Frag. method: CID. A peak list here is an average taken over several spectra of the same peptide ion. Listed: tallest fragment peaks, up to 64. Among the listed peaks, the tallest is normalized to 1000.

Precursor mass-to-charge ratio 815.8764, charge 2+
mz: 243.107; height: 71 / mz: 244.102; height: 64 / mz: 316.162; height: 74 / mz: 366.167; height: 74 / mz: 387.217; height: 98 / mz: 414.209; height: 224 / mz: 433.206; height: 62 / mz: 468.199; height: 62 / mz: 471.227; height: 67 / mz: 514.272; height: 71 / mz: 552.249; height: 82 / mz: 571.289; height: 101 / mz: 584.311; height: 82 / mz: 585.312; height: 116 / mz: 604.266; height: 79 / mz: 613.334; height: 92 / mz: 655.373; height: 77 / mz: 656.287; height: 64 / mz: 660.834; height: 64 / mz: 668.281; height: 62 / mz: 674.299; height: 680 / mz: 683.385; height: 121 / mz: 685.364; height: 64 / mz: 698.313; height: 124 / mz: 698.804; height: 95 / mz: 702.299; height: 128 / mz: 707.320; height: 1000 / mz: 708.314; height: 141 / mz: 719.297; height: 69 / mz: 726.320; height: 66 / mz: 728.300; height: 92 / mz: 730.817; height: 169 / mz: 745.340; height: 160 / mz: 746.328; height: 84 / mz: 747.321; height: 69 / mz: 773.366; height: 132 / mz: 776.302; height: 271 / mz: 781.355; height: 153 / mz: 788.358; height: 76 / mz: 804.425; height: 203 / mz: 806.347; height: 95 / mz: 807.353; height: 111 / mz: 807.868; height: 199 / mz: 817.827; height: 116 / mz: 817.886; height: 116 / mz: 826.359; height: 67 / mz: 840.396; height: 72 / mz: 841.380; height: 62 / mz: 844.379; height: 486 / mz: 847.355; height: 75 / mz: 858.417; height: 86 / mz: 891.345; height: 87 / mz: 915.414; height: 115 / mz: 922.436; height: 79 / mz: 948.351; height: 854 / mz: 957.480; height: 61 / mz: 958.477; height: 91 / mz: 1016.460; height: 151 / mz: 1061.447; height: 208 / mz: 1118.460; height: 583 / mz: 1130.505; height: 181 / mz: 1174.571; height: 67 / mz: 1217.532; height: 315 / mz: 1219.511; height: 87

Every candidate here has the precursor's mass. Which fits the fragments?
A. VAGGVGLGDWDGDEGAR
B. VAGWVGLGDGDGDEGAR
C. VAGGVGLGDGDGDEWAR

Candidate B: VAGWVGLGDGDGDEGAR. b and y ions matched in the spectrum: 4 for A, 12 for B and 2 for C.

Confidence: high, 99%
Peak annotations: 604.266 = y6; 719.297 = y7; 776.302 = y8; 891.345 = y9; 948.351 = y10; 1061.447 = y11; 1118.460 = y12; 1217.532 = y13; 702.299 = y14++; 730.817 = y15++; 414.209 = b4; 683.385 = b7; 807.353 = precursor-NH3++; 807.868 = precursor-NH3++ isotope